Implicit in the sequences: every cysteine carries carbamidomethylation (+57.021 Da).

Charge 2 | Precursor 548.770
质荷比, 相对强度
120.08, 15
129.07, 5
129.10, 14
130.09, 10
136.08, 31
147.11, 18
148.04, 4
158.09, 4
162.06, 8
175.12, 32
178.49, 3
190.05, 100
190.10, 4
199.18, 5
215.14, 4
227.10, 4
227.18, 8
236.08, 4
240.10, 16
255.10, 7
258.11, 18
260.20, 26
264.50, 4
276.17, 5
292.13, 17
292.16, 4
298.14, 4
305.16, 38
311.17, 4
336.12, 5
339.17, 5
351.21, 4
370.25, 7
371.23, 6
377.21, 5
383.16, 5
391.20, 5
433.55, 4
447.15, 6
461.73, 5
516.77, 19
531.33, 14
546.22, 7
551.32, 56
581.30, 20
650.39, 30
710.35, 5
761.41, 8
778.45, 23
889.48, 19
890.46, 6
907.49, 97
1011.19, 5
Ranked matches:
#1 (+42.01)-M(+15.99)EQVYQLK (firm, 99%)
Modified residues: acetylation on the N-terminus and oxidation on M1
Monoisotopic mass: 1095.5270 Da
Matched intensity: 72%
Species: Trichoplusia ni
Observed mass: 1095.525 Da
Stretches of unproven order: Y5-Q6
Fragment assignments:
190.05: b1
907.49: y7
551.32: y4
136.08: Y immonium
650.39: y5
260.20: y2
778.45: y6
889.48: y7-H2O
516.77: prec-CH4SO 2+
147.11: y1
258.11: int(EQ)
292.13: int(YQ)
240.10: int(EQ-H2O)
129.10: y1-H2O
130.09: y1-NH3
761.41: y6-NH3
162.06: a1
546.22: b4
255.10: b2-CH4SO
370.25: y3-H2O
890.46: y7-NH3
447.15: b3
371.23: y3-NH3
383.16: b3-CH4SO
276.17: y4 2+
391.20: int(QVY)

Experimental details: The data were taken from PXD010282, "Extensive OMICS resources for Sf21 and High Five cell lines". Organisms in this study: Spodoptera frugiperda and Trichoplusia ni. Recorded for this sample: strain: High Five; material: cells; extract: tryptic peptides, high pH reversed-phase prefractionated; method: MaxQuant Andromeda peak list, HCD FTMS. The protein sample was treated with trypsin for digestion. Fragment m/z values are singly charged equivalents where a charge could be assigned, and as recorded otherwise.